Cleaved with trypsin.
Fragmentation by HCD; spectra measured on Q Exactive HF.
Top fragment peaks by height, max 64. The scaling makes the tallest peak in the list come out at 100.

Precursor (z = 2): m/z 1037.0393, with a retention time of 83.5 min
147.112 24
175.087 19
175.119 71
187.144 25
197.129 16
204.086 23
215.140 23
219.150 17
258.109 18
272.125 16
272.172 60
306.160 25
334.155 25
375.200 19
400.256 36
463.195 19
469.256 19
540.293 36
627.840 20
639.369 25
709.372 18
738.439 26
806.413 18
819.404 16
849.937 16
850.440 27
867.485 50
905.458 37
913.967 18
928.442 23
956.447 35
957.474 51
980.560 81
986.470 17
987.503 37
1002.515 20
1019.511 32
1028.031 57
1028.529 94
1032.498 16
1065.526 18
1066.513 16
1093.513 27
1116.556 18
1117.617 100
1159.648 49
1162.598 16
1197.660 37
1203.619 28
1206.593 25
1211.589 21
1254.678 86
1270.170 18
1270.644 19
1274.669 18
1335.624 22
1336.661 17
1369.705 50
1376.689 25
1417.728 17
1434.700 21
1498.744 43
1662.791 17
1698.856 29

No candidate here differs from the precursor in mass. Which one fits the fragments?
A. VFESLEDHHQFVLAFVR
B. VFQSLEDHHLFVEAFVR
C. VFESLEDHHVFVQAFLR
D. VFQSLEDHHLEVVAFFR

D
Looking at matched b and y ions, we get 3 for A, 18 for B, 3 for C and 23 for D.

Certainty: 0.99
Peak annotations:
  175.119 y_1
  219.150 a_2
  375.200 b_3
  469.256 y_3
  540.293 y_4
  627.840 y_10++
  639.369 y_5
  738.439 y_6
  806.413 y_13++
  849.937 y_14++
  850.440 y_7-NH3
  867.485 y_7
  905.458 y_15-NH3++
  913.967 y_15++
  956.447 b_8
  980.560 y_8
  987.503 y_16++
  1028.031 prec-H2O++
  1028.529 prec-NH3++
  1093.513 b_9
  1117.617 y_9
  1206.593 b_10
  1254.678 y_10
  1335.624 b_11
  1369.705 y_11
  1434.700 b_12
  1498.744 y_12
  1698.856 y_14